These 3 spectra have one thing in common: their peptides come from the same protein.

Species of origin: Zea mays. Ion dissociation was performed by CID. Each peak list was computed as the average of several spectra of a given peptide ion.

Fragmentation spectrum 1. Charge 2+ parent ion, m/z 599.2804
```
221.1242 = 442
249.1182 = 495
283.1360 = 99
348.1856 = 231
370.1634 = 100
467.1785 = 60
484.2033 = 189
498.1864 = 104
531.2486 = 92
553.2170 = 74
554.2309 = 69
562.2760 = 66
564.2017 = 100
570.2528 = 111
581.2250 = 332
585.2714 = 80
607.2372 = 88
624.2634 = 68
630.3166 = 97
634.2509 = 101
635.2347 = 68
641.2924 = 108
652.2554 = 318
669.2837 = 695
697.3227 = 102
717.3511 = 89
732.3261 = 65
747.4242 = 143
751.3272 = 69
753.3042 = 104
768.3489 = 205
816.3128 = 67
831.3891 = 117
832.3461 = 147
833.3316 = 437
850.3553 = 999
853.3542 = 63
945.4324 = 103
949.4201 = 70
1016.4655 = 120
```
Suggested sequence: TFVPGQSNNAY (near certain, 99%)
Peak labels: a2+ 221.12 | b2+ 249.12 | internal PGQ 283.14 | b3+ 348.19 | internal PGQS 370.16 | internal PGQSN 484.20 | b6+ 630.32 | b7+ 717.35 | y7+ 753.30 | b8+ 831.39 | y8-H2O+ 832.35 | y8-NH3+ 833.33 | y8+ 850.36 | b9+ 945.43 | y9+ 949.42 | b10+ 1016.47

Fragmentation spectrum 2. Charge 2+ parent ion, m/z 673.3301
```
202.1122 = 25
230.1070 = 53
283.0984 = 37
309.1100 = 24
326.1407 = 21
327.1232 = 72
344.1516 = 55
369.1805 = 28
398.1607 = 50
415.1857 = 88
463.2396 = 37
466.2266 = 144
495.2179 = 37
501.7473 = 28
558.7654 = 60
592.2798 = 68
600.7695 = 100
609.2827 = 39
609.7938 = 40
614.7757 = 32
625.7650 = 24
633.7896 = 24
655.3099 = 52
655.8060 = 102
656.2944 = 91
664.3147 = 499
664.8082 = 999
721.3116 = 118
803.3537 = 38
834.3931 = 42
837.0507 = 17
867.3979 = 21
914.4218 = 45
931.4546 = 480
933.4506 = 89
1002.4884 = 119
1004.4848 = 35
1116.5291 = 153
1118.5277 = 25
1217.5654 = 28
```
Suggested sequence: QTNAPIEEC[Carbamidomethyl]RK (near certain, 99%)
Peak labels: a2+ 202.11 | b2+ 230.11 | b3-H2O+ 326.14 | b3-NH3+ 327.12 | b3+ 344.15 | b4-NH3+ 398.16 | b4+ 415.19 | y3+ 463.24 | y7++ 466.23 | b5-NH3+ 495.22 | y8++ 501.75 | y9++ 558.77 | y4+ 592.28 | y10-NH3++ 600.77 | y10++ 609.28 | y10++ isotope 609.79 | p-H2O++ 664.31 | p-NH3++ 664.81 | y5+ 721.31 | y6+ 834.39 | y7-NH3+ 914.42 | y7+ 931.45 | y8+ 1002.49 | y9+ 1116.53 | y10+ 1217.57

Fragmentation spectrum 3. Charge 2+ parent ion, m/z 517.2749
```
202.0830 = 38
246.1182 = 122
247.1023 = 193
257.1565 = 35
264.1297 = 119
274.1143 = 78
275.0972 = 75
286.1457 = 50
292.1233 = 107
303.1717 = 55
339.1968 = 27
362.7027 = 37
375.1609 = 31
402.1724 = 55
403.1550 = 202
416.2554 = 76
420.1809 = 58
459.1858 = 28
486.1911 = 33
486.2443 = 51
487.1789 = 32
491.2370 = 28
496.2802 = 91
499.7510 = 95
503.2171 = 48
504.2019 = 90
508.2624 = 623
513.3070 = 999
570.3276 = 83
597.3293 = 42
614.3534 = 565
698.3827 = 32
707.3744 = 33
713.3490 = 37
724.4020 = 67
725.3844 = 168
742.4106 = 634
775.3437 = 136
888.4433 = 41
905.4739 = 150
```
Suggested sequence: QYQTPLQR (near certain, 99%)
Peak labels: y4++ 257.16 | a2+ 264.13 | b2-H2O+ 274.11 | b2-NH3+ 275.10 | y2-NH3+ 286.15 | b2+ 292.12 | y2+ 303.17 | internal PLQ 339.20 | y6-H2O++ 362.70 | b3-H2O+ 402.17 | b3-NH3+ 403.16 | y3+ 416.26 | b3+ 420.18 | y4-NH3+ 496.28 | b4-H2O+ 503.22 | b4-NH3+ 504.20 | p-H2O++ 508.26 | y4+ 513.31 | y5-NH3+ 597.33 | y5+ 614.35 | b6-H2O+ 713.35 | y6-H2O+ 724.40 | y6-NH3+ 725.38 | y6+ 742.41 | y7-NH3+ 888.44 | y7+ 905.47

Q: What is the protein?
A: NADP-dependent malic enzyme, chloroplastic (MOD1, P16243).

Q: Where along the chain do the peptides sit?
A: QYQTPLQR (146-153), QTNAPIEECRK (402-412), TFVPGQSNNAY (529-539).

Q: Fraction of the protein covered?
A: Sequence coverage is 5% (30 of 636 residues).